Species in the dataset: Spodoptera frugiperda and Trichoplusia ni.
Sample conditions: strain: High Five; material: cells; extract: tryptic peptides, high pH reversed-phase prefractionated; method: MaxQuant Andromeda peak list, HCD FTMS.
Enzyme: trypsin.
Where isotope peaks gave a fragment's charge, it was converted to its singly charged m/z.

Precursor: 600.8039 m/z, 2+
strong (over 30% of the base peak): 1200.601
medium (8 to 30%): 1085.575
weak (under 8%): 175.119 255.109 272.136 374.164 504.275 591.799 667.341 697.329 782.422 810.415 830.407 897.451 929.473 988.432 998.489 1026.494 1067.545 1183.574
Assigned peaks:
y1 +R	175.119
y4 +ISE	504.275
y5 +Y	667.341
y6 +Y	830.407
y7 +V	929.473
y8 +R	1085.575
b2 +DR	272.136
b5 +VYY	697.329
b6 +I	810.415
b7 +S	897.451
b8 +E	1026.494
y3-NH3	374.164
b2-NH3	255.109
a6	782.422
a8	998.489
parent-H2O²⁺	591.799
parent	1200.601
Proposed peptides:
  DRVYYISER, probability 99%
PTMs: none | Formula: C53H81N15O17 | Calculated monoisotopic mass: 1199.5935 Da | Precursor error: -0.2 ppm | Measured neutral mass: 1199.593 Da | Order taken from the database: none